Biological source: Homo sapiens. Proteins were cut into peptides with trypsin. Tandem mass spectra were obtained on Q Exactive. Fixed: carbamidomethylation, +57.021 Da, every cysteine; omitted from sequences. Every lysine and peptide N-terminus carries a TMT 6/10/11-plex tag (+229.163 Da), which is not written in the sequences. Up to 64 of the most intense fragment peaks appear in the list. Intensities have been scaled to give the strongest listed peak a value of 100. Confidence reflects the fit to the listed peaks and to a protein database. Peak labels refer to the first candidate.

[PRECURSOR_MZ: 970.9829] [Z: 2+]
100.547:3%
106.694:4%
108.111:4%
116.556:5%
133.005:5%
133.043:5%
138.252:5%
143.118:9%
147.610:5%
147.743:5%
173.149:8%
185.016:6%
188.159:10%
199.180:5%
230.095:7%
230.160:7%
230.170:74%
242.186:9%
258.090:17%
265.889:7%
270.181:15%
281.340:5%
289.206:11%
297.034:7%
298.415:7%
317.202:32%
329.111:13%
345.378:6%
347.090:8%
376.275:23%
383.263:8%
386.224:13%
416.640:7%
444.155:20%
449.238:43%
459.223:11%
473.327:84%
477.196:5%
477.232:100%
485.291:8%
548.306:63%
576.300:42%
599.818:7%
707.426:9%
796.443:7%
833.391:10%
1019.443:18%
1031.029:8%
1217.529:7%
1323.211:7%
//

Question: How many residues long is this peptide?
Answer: It contains 13 residues.

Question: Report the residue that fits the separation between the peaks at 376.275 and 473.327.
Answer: Between the peaks lies a gap of 97.052, matching proline (P), for which the residue mass is 97.053.

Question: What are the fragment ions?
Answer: 477.232 (b2), 473.327 (y2), 230.170 (tag ion), 548.306 (a3), 449.238 (a2), 576.300 (b3), 317.202 (b1), 376.275 (y1), 444.155 (internal-PCAD), 1019.443 (b7), 258.090 (internal-PC), 459.223 (b2-H2O), 289.206 (a1), 833.391 (b5), 707.426 (y4), 230.095 (internal-PC-CO), 133.043 (imm C(cam))

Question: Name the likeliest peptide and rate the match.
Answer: SCVPCADQSSFPK
Posterior probability: 0.99
Next best: none found